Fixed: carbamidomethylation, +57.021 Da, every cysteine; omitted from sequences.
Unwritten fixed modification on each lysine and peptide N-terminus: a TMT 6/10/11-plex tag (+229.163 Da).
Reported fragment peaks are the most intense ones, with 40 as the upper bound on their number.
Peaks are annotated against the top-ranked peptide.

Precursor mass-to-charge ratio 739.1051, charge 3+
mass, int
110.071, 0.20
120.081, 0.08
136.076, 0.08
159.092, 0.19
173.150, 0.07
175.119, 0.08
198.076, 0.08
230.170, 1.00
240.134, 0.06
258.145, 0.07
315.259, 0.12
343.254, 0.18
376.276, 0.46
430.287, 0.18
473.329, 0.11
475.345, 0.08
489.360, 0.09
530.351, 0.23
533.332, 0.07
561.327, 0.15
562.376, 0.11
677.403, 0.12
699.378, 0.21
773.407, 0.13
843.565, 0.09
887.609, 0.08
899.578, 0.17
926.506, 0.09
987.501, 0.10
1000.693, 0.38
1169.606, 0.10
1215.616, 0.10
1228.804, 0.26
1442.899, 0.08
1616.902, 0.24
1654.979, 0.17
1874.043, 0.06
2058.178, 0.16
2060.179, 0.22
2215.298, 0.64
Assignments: [(230.17, "cleaved tag"), (2215.30, "parent"), (376.28, "y(1)"), (1000.69, "y(5)"), (1228.80, "y(7)"), (530.35, "y(3)"), (1654.98, "y(11)"), (561.33, "b(3)"), (773.41, "b(5)"), (473.33, "y(2)"), (1215.62, "b(9)"), (987.50, "b(7)"), (887.61, "y(4)"), (1442.90, "y(9)"), (533.33, "a(3)")]
Sequence: MSLPDVDLDLKGPK (firm)
Formula: C91[13C]12H174N19[15N]3O28S
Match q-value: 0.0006
From protein: Neuroblast differentiation-associated protein AHNAK (AHNAK, Q09666)
Organism: Homo sapiens

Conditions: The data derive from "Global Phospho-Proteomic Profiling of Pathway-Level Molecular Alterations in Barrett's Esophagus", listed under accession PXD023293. Derived from Homo sapiens. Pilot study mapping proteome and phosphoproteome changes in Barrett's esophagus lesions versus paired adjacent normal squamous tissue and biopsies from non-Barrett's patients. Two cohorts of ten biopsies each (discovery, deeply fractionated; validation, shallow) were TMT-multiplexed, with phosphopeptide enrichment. Sample details: material: esophageal biopsy; multiplexed: Barrett's esophagus, paired adjacent normal and non-Barrett's control biopsies. Enzyme used for proteolysis: trypsin. Mass spectrometer used: Q Exactive HF-X. Multiply charged fragments may be listed at their singly charged m/z, since the data were charge-deconvoluted.